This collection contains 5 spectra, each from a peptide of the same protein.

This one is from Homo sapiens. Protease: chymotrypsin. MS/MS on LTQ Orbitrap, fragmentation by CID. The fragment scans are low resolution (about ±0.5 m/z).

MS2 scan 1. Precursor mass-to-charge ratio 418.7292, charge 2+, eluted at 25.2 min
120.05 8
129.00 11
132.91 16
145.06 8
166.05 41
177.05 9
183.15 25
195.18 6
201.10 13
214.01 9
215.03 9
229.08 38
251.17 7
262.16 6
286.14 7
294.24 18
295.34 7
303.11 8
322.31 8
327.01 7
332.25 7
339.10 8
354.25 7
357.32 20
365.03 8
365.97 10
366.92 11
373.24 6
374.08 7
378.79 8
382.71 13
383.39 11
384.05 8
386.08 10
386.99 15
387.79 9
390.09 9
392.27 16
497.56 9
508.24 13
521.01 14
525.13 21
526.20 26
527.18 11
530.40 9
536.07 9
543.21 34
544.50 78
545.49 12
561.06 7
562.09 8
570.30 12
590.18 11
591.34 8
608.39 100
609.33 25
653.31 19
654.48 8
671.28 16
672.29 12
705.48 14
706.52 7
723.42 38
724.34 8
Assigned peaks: [(166.05, "y1"), (294.24, "y2"), (608.39, "y5"), (723.42, "y6"), (229.08, "b2"), (543.21, "b5"), (671.28, "b6"), (525.13, "b5-H2O"), (526.20, "b5-NH3"), (653.31, "b6-H2O"), (201.10, "a2"), (120.05, "immonium F"), (527.18, "b5-NH3 isotope"), (609.33, "y5 isotope"), (654.48, "b6-H2O isotope"), (724.34, "y6 isotope")]
Top candidate: LDSNIKF
P(correct): 99%

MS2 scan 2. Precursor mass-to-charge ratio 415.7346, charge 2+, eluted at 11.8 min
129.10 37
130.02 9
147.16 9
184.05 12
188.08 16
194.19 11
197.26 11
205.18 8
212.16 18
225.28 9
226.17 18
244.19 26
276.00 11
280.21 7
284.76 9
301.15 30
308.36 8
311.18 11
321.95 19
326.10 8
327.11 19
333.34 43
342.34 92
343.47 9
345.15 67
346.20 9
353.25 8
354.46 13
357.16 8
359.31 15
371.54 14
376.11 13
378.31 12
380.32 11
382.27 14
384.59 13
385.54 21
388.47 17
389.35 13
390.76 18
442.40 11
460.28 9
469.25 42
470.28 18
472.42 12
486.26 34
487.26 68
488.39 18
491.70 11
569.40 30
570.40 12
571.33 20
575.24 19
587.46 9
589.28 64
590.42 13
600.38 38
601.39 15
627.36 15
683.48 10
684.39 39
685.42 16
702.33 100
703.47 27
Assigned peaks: [(147.16, "y1"), (244.19, "y2"), (345.15, "y3"), (460.28, "y4"), (589.28, "y5"), (702.33, "y6"), (486.26, "b4"), (684.39, "b6"), (129.10, "y1-H2O"), (226.17, "y2-H2O"), (353.25, "b3-H2O"), (469.25, "b4-NH3"), (470.28, "b4-NH3 isotope"), (590.42, "y5 isotope"), (685.42, "b6 isotope"), (703.47, "y6 isotope")]
Top candidate: KLEDTPK
P(correct): 99%

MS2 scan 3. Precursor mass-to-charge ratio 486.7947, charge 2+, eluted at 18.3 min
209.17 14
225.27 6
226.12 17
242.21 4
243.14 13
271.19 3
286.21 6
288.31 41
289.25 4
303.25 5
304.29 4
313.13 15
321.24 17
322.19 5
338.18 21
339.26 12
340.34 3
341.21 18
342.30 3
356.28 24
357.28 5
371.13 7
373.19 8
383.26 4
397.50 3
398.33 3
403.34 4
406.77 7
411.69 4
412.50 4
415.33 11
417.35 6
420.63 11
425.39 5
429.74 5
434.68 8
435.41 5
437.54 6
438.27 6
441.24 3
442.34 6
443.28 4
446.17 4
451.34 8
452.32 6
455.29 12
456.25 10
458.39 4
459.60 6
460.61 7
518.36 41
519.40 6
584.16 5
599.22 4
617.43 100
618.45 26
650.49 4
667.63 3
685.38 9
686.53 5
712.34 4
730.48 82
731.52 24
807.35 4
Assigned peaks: [(288.31, "y2"), (417.35, "y3"), (518.36, "y4"), (617.43, "y5"), (730.48, "y6"), (243.14, "b2"), (356.28, "b3"), (455.29, "b4"), (685.38, "b6"), (271.19, "y2-NH3"), (225.27, "b2-H2O"), (226.12, "b2-NH3"), (338.18, "b3-H2O"), (438.27, "b4-NH3"), (357.28, "b3 isotope"), (519.40, "y4 isotope"), (618.45, "y5 isotope"), (686.53, "b6 isotope"), (731.52, "y6 isotope")]
Top candidate: NKLVTELR
P(correct): 99%

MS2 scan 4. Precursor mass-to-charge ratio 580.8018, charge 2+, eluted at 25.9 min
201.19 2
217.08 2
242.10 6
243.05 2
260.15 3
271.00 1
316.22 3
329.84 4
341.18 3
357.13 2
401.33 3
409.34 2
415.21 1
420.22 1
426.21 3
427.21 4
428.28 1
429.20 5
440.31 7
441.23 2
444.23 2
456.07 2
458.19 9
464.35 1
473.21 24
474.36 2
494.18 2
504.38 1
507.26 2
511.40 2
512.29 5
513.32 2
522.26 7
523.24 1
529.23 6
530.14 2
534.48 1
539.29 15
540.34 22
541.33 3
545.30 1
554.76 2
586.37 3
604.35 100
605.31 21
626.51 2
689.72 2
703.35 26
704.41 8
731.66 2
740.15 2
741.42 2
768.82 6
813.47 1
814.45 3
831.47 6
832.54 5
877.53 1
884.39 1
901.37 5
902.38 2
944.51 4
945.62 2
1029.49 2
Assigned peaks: [(260.15, "y2"), (507.26, "y4"), (604.35, "y5"), (703.35, "y6"), (831.47, "y7"), (944.51, "y8"), (473.21, "y8++"), (458.19, "b4"), (901.37, "b8"), (242.10, "y2-H2O"), (586.37, "y5-H2O"), (814.45, "y7-NH3"), (440.31, "b4-H2O"), (539.29, "b5-H2O"), (540.34, "b5-NH3"), (529.23, "a5"), (541.33, "b5-NH3 isotope"), (605.31, "y5 isotope"), (704.41, "y6 isotope"), (902.38, "b8 isotope"), (945.62, "y8 isotope")]
Top candidate: TDLQVPSC(+57.02)KL
P(correct): 99%

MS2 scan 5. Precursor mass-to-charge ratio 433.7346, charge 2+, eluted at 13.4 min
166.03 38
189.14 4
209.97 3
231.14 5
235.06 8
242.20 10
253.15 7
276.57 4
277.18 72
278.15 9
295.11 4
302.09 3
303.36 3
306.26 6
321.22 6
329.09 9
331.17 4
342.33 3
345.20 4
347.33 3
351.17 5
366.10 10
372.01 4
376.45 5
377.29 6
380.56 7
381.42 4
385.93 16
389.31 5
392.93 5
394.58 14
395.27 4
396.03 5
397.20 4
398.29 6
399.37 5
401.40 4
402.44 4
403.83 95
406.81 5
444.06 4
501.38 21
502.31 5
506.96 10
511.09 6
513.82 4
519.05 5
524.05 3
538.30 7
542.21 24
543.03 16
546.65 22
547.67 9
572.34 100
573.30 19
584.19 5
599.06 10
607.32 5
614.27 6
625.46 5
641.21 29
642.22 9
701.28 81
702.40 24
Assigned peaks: [(166.03, "y1"), (253.15, "y2"), (366.10, "y3"), (625.46, "y6"), (242.20, "b2"), (501.38, "b5"), (614.27, "b6"), (701.28, "b7"), (235.06, "y2-H2O"), (607.32, "y6-H2O"), (502.31, "b5 isotope"), (702.40, "b7 isotope")]
Top candidate: QLGTTISF
P(correct): 95%

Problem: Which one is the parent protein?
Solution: Apolipoprotein B-100 (APOB, P04114).